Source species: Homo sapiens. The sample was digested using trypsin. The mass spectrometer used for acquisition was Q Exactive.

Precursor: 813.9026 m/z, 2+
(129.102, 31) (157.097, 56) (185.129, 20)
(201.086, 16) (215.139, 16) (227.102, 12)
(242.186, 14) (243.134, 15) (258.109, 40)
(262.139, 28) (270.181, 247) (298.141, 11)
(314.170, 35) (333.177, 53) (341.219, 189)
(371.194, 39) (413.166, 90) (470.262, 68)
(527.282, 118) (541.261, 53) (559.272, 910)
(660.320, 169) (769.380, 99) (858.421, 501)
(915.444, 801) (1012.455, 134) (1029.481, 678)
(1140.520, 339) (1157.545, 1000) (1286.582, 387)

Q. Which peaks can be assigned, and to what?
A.
262.14 → y2
333.18 → y3
559.27 → y5
660.32 → y6
858.42 → y8
915.44 → y9
1029.48 → y10
1157.55 → y12
1286.58 → y13
157.10 → b1
270.18 → b2
341.22 → b3
470.26 → b4
527.28 → b5
769.38 → b8
541.26 → y5-H2O
1012.46 → y10-NH3
1140.52 → y12-NH3
129.10 → a1
242.19 → a2
185.13 → int IA
201.09 → int AE
227.10 → int PE
258.11 → int AEG
298.14 → int PEA
314.17 → int IAE
371.19 → int IAEG
413.17 → int PEAD

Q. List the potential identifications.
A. [Carbamyl]-IIAEGANGPTTPEADK
Certainty: 90%

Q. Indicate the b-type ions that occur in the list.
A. b1, b2, b3, b4, b5 and b8.

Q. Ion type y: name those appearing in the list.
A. y2, y3, y5, y6, y8, y9, y10, y12 and y13.

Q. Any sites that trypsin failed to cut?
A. The peptide contains none.

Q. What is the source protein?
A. Glutamate dehydrogenase 2, mitochondrial (GLUD2, P49448), residues 400 to 415; number of other genes with the same peptide: 1.